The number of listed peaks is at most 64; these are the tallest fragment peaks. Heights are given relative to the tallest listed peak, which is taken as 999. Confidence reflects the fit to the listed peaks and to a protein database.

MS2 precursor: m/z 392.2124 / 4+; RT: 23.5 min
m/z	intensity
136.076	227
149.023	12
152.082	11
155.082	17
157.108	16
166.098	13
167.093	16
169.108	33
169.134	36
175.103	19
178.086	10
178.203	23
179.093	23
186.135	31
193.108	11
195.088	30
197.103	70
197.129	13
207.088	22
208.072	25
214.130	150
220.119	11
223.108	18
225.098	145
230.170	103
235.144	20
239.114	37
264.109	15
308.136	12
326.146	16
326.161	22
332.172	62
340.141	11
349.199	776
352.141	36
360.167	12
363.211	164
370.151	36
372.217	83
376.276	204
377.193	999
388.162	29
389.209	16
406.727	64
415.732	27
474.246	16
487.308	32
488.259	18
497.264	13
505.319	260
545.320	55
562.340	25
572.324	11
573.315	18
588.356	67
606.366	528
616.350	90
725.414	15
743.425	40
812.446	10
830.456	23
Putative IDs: {"RGYPVYSHTEK[+229.1629]": "almost certain, 99%"}
Modified residues: a TMT 6/10/11-plex tag on K11; Theoretical neutral mass: 1564.8201 Da; Error: +0.3 ppm; Backbone bonds with an ion: 9 of 10; Protein: Glycine N-acyltransferase (Glyat, Q91XE0); Position in protein: 257-267; Organism: Mus musculus; Precursor neutral mass: 1564.820 Da; Order taken from the database: R1-G2
Ion assignments:
  136.076 imm. Y
  169.134 int. PV-CO
  186.135 a2
  197.103 b2-NH3
  197.129 int. PV
  207.088 int. SH-H2O
  214.130 b2
  225.098 int. SH
  230.170 cleaved tag
  239.114 int. HT
  308.136 int. SHT-H2O
  326.146 int. SHT
  349.199 a3
  360.167 b3-NH3
  363.211 y4-H2O++
  370.151 int. YSH-H2O
  372.217 y4++
  376.276 y1
  377.193 b3
  388.162 int. YSH
  406.727 y5-H2O++
  415.732 y5++
  474.246 b4
  487.308 y2-H2O
  488.259 y6-H2O++
  497.264 y6++
  505.319 y2
  545.320 a5
  573.315 b5
  588.356 y3-H2O
  606.366 y3
  725.414 y4-H2O
  743.425 y4
  812.446 y5-H2O
  830.456 y5

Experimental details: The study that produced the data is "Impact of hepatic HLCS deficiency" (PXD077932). The sample originates from Mus musculus. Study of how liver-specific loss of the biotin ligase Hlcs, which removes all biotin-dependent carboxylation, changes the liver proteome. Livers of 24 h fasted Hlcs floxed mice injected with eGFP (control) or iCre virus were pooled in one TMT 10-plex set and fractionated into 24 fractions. Experimental condition: run type: fraction series; material: liver; genotype: Hlcs floxed; time: 24 h fasted; tmt mix: eGFP-injected control and iCre-injected Hlcs liver knockout; fraction: 23. Enzymatic digestion was performed using trypsin. Instrument: Orbitrap Fusion Lumos; fragmentation: HCD.